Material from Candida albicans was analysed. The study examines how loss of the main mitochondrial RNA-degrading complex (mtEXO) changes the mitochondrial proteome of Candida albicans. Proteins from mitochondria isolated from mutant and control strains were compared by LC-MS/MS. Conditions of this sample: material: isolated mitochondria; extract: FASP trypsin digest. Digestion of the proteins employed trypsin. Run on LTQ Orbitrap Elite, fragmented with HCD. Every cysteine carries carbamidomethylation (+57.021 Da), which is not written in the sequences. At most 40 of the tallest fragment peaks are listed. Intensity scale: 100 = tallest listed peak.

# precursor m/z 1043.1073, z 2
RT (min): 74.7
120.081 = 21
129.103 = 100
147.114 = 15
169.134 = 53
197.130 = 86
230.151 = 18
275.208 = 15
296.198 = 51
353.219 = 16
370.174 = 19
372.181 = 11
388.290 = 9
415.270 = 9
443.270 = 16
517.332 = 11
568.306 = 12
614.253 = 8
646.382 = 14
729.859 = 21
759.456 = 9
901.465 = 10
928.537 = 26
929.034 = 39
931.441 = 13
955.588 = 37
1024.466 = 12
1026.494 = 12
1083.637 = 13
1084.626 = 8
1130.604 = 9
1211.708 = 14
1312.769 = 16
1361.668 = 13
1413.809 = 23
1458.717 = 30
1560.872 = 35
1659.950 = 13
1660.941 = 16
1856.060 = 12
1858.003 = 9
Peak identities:
- y1 +K, 147.11
- y2 +K, 275.21
- y3 +L, 388.29
- y4 +E, 517.33
- y5 +E, 646.38
- y6 +I, 759.46
- y8 +PV, 955.59
- y9 +Q, 1083.64
- y10 +Q, 1211.71
- y11 +T, 1312.77
- y12 +T, 1413.81
- y13 +F, 1560.87
- y14 +V, 1659.95
- y16 +PV, 1856.06
- y16++, 928.54
- b2 +TK, 230.15
- b10, 1130.60
- y1-H2O, 129.10
- internal-PVV, 296.20
- internal-IEE, 372.18
- internal-PVVF, 443.27
- immonium F, 120.08
- y16++ iso1, 929.03
- y14 iso1, 1660.94
Candidate: TKPVVFTTQQPVIEELKK (prob. 0.99)
Modifications: none | Elemental formula: C96H161N23O28 | Explained intensity: 62% | Bond coverage: 14 of 17 | Source protein: Mitochondrial 54S ribosomal protein MRPL1 (CAALFM_C500030WA, A0A1D8PMT8) | Species: Candida albicans | Residues the ladder does not order: T1-K2, P3-V4, P11-V12